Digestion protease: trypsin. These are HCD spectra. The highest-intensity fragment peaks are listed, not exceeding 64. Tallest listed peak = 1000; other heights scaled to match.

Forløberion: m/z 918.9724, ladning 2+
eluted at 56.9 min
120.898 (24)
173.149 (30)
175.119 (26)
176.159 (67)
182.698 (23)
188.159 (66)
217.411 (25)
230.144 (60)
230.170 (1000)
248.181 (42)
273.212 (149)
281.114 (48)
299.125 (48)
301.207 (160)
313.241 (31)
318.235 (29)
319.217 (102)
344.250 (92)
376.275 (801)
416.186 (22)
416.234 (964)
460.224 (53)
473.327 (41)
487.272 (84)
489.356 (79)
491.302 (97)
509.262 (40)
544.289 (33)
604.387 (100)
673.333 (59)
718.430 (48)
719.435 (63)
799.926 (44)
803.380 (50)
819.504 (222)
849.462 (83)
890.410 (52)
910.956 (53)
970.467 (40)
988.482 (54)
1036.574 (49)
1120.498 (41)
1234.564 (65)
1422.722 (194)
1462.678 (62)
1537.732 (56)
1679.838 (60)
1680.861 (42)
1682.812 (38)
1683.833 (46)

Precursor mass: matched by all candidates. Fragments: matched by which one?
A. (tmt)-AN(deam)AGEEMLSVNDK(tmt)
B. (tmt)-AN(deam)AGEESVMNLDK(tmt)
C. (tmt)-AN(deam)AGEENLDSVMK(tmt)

Chosen: B ((tmt)-AN(deam)AGEESVMNLDK(tmt)).

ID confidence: almost certain, 99%
What each peak is: 376.275 y1, 491.302 y2, 604.387 y3, 718.430 y4, 849.462 y5, 301.207 b1, 416.234 b2, 487.272 b3, 544.289 b4, 673.333 b5, 988.482 b8, 970.467 b8-H2O, 273.212 a1, 230.170 whole tag